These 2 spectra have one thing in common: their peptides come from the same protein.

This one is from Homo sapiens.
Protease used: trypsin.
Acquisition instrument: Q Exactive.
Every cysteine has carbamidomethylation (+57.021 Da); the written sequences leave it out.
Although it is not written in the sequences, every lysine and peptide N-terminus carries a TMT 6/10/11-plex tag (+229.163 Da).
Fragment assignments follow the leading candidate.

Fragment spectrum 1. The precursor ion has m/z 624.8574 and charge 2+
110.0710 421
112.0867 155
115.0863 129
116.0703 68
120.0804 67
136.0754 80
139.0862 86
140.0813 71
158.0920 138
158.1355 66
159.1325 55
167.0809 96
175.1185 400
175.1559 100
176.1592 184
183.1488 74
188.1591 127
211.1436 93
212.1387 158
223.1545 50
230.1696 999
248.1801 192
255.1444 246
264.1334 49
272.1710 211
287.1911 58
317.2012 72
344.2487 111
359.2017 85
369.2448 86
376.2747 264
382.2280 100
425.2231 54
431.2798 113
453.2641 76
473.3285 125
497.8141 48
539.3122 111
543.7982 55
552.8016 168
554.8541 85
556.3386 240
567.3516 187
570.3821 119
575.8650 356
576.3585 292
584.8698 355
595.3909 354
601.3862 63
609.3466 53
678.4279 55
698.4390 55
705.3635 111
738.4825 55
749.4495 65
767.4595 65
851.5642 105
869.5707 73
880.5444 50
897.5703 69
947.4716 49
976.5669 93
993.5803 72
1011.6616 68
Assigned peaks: [(175.1185, "y1 +R"), (272.1710, "y2 +P"), (595.3909, "y5 +PLL"), (317.2012, "b1 +S"), (158.0920, "y1-NH3"), (255.1444, "y2-NH3"), (678.4279, "y6-H3PO4"), (556.3386, "b3-H3PO4"), (575.8650, "prec-H3PO4(2+)"), (112.0867, "immonium R-NH3"), (230.1696, "intact tag")]
ID: SRT(ph)PLLPR (0.99)

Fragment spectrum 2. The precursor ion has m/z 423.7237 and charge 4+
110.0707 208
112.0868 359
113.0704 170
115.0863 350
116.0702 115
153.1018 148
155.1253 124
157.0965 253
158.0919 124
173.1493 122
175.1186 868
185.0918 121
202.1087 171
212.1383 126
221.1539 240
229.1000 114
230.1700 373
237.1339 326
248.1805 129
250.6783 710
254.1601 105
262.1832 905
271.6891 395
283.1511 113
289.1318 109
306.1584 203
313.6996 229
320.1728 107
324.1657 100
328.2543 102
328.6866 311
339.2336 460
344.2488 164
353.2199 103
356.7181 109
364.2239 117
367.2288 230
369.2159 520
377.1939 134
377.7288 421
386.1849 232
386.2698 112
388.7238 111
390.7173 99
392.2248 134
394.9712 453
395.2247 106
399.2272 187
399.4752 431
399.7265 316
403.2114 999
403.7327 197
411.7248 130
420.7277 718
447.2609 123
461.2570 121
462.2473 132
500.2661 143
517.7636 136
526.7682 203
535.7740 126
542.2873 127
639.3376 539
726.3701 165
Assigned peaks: [(175.1186, "y1 +R"), (306.1584, "y2 +M"), (403.2114, "y3 +P"), (202.1087, "y3(2+)"), (328.6866, "y5(2+) +PR"), (420.7277, "y7(2+) +PS"), (386.2698, "b1 +R"), (271.6891, "b2(2+) +R"), (158.0919, "y1-NH3"), (289.1318, "y2-NH3"), (386.1849, "y3-NH3"), (542.2873, "y4-NH3"), (639.3376, "y5-NH3"), (320.1728, "y5-NH3(2+)"), (726.3701, "y6-NH3"), (411.7248, "y7-H2O(2+)"), (462.2473, "y8-H3PO4(2+)"), (526.7682, "y9-H3PO4(2+)"), (377.7288, "b4-H3PO4(2+)"), (399.2272, "prec-H3PO4(4+)"), (112.0868, "immonium R-NH3"), (230.1700, "intact tag")]
ID: RRET(ph)PSPRPMR (0.95)

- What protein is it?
  Serine/arginine repetitive matrix protein 2 (SRRM2, Q9UQ35).